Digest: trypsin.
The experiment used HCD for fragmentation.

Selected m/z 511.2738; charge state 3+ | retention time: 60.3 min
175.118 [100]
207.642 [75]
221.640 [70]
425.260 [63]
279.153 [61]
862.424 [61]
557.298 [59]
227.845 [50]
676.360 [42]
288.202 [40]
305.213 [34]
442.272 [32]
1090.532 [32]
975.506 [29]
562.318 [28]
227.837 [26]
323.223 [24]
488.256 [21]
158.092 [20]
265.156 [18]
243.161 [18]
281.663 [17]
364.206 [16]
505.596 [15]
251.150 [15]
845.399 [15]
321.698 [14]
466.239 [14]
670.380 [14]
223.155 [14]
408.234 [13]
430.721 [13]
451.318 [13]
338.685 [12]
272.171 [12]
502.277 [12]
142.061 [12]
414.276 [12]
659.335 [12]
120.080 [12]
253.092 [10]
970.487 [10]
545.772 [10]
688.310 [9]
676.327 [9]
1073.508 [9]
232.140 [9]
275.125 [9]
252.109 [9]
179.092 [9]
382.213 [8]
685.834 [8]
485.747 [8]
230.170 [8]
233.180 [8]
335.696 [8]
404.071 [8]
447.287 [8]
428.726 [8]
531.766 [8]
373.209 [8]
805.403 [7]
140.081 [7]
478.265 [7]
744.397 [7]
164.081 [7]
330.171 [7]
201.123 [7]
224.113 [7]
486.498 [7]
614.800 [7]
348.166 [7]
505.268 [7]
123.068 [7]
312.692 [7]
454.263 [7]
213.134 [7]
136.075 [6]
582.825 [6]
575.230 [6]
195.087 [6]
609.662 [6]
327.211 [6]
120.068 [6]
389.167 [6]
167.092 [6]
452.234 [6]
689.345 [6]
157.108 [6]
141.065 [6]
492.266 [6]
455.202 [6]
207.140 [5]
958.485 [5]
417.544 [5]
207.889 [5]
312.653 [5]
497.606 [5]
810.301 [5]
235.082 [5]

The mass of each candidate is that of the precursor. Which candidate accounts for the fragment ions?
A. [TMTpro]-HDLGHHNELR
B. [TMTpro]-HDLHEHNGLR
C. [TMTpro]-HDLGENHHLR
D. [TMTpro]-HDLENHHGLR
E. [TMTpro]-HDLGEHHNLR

C

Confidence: almost certain
Matched peaks:
m/z 157.108: y(1)-H2O
m/z 158.092: y(1)-NH3
m/z 175.118: y(1)
m/z 213.134: y(3)^2+
m/z 221.640: b(1)^2+
m/z 223.155: int. HL-CO
m/z 224.113: int. NH-CO
m/z 251.150: int. HL
m/z 252.109: int. NH
m/z 275.125: int. HH
m/z 279.153: b(2)^2+
m/z 281.663: y(4)^2+
m/z 288.202: y(2)
m/z 305.213: whole tag
m/z 330.171: y(5)-NH3^2+
m/z 335.696: b(3)^2+
m/z 338.685: y(5)^2+
m/z 364.206: b(4)^2+
m/z 389.167: int. NHH
m/z 408.234: y(3)-NH3
m/z 414.276: a(1)
m/z 425.260: y(3)
m/z 428.726: b(5)^2+
m/z 442.272: b(1)
m/z 485.747: b(6)^2+
m/z 488.256: y(8)^2+
m/z 505.268: prec-H2O^3+
m/z 505.596: prec-NH3^3+
m/z 545.772: y(9)^2+
m/z 557.298: b(2)
m/z 562.318: y(4)
m/z 659.335: y(5)-NH3
m/z 670.380: b(3)
m/z 676.360: y(5)
m/z 805.403: y(6)
m/z 845.399: y(7)-NH3
m/z 862.424: y(7)
m/z 958.485: y(8)-NH3
m/z 970.487: b(6)
m/z 975.506: y(8)
m/z 1073.508: y(9)-NH3
m/z 1090.532: y(9)